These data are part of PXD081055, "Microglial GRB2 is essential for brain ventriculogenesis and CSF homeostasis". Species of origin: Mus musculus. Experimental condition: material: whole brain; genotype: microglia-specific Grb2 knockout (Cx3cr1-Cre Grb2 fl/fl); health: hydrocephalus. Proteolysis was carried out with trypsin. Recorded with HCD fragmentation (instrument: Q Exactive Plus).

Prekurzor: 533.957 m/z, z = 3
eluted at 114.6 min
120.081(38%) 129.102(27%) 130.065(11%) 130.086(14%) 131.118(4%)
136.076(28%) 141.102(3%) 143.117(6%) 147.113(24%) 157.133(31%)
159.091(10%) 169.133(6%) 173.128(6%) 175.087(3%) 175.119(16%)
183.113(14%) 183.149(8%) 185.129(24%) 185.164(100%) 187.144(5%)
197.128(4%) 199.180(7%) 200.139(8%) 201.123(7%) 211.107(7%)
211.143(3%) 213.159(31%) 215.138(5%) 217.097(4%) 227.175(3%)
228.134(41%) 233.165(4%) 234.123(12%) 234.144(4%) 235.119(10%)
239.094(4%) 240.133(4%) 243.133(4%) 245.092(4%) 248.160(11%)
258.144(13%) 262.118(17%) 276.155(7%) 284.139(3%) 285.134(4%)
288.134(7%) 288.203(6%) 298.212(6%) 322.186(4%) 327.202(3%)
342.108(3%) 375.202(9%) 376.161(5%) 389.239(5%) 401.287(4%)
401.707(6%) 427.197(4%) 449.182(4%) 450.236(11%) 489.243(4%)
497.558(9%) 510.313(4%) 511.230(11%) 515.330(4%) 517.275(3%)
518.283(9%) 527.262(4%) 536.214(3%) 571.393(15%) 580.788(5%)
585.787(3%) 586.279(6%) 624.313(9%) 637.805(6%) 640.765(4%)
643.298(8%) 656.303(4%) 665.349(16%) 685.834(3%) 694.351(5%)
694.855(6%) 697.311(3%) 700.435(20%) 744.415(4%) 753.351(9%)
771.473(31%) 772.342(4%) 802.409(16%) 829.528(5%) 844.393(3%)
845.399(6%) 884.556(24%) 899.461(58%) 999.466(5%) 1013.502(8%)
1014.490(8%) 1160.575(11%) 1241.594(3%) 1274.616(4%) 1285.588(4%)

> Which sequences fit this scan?
IVLNFNPHFEIEK, very high

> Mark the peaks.
- Imm-F, 120.081
- y1-H2O, 129.102
- y1-NH3, 130.086
- y1, 147.113
- a2, 185.164
- b2, 213.159
- y2-H2O, 258.144
- y2, 276.155
- VLN internal, 327.202
- LNF internal, 375.202
- NFN internal, 376.161
- y3, 389.239
- y6 2+, 401.707
- y7 2+, 450.236
- LNFN internal, 489.243
- PHFE internal, 511.230
- y4, 518.283
- HFEI internal, 527.262
- y9 2+, 580.788
- PHFEI internal, 624.313
- y10 2+, 637.805
- y5, 665.349
- y11-NH3 2+, 685.834
- y11 2+, 694.351
- y11 2+ isotope, 694.855
- PHFEIE internal, 753.351
- y6, 802.409
- y7, 899.461
- y8, 1013.502
- y9, 1160.575
- y10, 1274.616
Looks chimeric with: ALLAEGIILR (2+), giving y1 175.119, b2 185.129, y2 288.203, b3 298.212, y3 401.287, y5 571.393, y6 700.435, y7 771.473, y8 884.556